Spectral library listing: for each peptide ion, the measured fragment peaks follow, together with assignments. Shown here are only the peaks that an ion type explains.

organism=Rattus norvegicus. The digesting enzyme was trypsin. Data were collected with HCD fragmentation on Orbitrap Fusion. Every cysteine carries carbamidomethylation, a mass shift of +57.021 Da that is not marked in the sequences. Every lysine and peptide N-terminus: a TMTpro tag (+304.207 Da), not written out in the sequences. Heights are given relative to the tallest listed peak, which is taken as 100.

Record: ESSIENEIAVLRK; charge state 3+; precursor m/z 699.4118
305.214 91 cleaved tag
406.262 23 a1
434.257 54 b1
451.320 100 y1
521.289 20 b2
590.394 19 y2-NH3
608.321 32 b3
703.479 16 y3-NH3
721.405 30 b4
850.447 34 b5
890.610 27 y5
1003.693 18 y6
1093.532 23 b7
1246.780 16 y8
1375.818 22 y9
Posterior probability: 0.99

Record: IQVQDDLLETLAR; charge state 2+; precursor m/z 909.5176
158.092 8 y1-NH3
175.119 38 y1
187.144 6 TL-CO internal
215.139 7 TL internal
229.129 11 y2-NH3
246.156 7 y2
305.214 37 cleaved tag
359.120 9 QDD internal
359.240 9 y3
390.303 50 a1
418.298 70 b1
460.287 56 y4
546.357 51 b2
589.330 8 y5
645.425 22 b3
702.414 9 y6
773.483 7 b4
815.498 100 y7
888.511 9 b5
930.525 75 y8
1003.537 31 b6
1045.551 9 y9
1116.620 15 b7
1173.608 9 y10
1272.678 13 y11
1382.728 8 y12-H2O
1383.712 15 y12-NH3
1400.736 11 y12
Posterior probability: 0.99

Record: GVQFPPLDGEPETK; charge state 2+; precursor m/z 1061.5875
305.214 16 cleaved tag
308.196 4 PPL internal
326.170 6 PLD internal
362.235 48 b1
423.223 15 PPLD internal
433.309 24 a2
451.319 29 y1
461.304 54 b2
480.245 4 PPLDG internal
552.367 29 y2
561.367 18 a3
589.362 100 b3
609.287 22 PPLDGE internal
693.874 7 y10++
708.435 41 a4
736.430 57 b4
760.451 5 y4-H2O
778.462 79 y4
833.481 4 b5
964.526 26 y6
1079.550 6 y7
1158.643 4 b8
1289.687 6 y9
1344.705 4 b10
1368.727 6 y10-H2O
1386.740 19 y10
Posterior probability: 0.99

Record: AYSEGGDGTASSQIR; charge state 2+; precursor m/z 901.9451
158.092 9 y1-NH3
175.119 16 y1
216.097 4 SQ internal
271.176 4 y2-NH3
305.214 9 cleaved tag
348.256 19 a1
376.251 31 b1
511.320 5 a2
539.314 12 b2
608.335 5 b3-H2O
626.346 10 b3
755.388 10 b4
801.419 6 y8-H2O
819.431 100 y8
984.456 13 b7
991.477 6 y10
1048.501 18 y11
1264.573 7 y13
1427.629 10 y14
Posterior probability: 0.99